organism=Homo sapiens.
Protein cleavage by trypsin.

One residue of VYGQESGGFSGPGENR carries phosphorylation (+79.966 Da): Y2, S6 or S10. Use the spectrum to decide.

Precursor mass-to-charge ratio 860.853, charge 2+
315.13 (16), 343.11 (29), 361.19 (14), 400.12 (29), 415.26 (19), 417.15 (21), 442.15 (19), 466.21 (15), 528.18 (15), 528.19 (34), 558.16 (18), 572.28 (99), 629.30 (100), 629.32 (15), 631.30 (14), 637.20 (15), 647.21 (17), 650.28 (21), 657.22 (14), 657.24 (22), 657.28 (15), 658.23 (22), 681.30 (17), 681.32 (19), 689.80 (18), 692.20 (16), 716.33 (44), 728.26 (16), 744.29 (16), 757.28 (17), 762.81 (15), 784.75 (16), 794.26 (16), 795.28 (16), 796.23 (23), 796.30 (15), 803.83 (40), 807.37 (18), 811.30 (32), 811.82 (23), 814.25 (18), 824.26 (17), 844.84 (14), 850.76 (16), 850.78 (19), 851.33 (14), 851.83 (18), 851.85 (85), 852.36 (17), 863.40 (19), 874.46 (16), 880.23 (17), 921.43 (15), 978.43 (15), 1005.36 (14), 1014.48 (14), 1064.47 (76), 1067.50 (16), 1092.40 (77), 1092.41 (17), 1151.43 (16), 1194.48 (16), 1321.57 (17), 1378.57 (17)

Supporting ion data: b2 at 343.11, b4 at 528.19 and y11 at 1064.47. Fit: Y2, not S6. It is Y2, and not S10, that fits b4 at 528.19, y7 at 716.33 and y11 at 1064.47. Modified at Y2: VY[Phospho]GQESGGFSGPGENR.

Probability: 99%
Fragment ions: 572.28 y5, 629.30 y6, 716.33 y7, 863.40 y8, 1064.47 y11, 1321.57 y13, 1378.57 y14, 689.80 y14(2+), 343.11 b2, 400.12 b3, 528.19 b4, 657.22 b5, 1005.36 b9, 1092.40 b10, 681.30 y14-NH3(2+), 851.85 precursor-H2O(2+), 558.16 Y[Phospho]GQE internal